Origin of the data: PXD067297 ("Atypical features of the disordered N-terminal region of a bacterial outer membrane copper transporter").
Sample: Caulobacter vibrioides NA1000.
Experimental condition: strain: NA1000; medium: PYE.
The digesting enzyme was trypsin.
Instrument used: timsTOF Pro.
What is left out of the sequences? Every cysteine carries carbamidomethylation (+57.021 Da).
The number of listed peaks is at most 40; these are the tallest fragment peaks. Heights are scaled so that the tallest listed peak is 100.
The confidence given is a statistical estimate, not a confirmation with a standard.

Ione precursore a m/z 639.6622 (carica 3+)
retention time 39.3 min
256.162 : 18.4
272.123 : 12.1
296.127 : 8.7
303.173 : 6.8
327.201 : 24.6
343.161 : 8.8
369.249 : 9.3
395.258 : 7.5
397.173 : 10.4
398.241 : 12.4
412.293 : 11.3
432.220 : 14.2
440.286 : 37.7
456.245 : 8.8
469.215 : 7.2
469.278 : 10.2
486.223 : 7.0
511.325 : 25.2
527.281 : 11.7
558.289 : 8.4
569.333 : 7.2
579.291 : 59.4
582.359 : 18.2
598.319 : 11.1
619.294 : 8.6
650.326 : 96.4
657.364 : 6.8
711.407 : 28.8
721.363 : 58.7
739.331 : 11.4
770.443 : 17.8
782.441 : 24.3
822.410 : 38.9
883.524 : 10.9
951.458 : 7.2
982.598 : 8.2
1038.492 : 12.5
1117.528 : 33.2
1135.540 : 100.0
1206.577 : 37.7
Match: AALALAAEAPSETAAFEQR
Estimated probability: 99%
Formula: C83H133N23O29
Precursor error: +0.4 ppm
Share of listed intensity explained: 81%
Backbone bonds with an ion: 15 of 18
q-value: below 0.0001
Order not fixed by the main ion series: A1-L3, Q18-R19
Peak labels: y2 at 303.173, y3 at 432.220, y4 at 579.291, y5 at 650.326, y6 at 721.363, y7 at 822.410, y8 at 951.458, y9 at 1038.492, y10 at 1135.540, y11 at 1206.577, b3 at 256.162, b4 at 327.201, b5 at 440.286, b6 at 511.325, b7 at 582.359, b8 at 711.407, b9 at 782.441, y10-H2O at 1117.528, a5 at 412.293, internal-AAE at 272.123, internal-AAEA at 343.161, internal-ALAL at 369.249, internal-PSETA at 486.223